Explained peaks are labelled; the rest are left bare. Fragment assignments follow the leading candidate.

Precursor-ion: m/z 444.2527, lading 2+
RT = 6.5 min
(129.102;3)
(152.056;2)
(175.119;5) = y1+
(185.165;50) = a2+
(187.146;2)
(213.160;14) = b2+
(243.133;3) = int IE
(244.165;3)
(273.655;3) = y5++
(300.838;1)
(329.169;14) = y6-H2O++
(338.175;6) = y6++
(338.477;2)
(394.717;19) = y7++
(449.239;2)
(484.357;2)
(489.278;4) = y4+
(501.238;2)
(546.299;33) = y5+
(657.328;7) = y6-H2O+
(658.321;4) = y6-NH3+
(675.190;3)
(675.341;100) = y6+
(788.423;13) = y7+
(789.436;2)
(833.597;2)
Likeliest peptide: VIEGGKER (prob. 99%)
Elemental formula: C37H66N12O13; Intensity explained: 92%; Bonds covered: 5 of 7; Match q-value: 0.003; Source protein: Large ribosomal subunit protein bL19 (rplS, B2UM93); Location: 31-38; Protein's organism: Akkermansia muciniphila; Neutral mass: 886.491 Da

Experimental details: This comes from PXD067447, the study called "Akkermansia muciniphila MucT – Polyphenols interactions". Sample source (organism): Akkermansia muciniphila ATCC BAA-835. Conditions of this sample: strain: MucT (ATCC BAA-835); material: cells; medium: basal medium; treatment: vehicle control; time: 12 h. The peptides come from proteins digested with trypsin. Mass spectrometer: Orbitrap Exploris 480. Fragmentation method: HCD.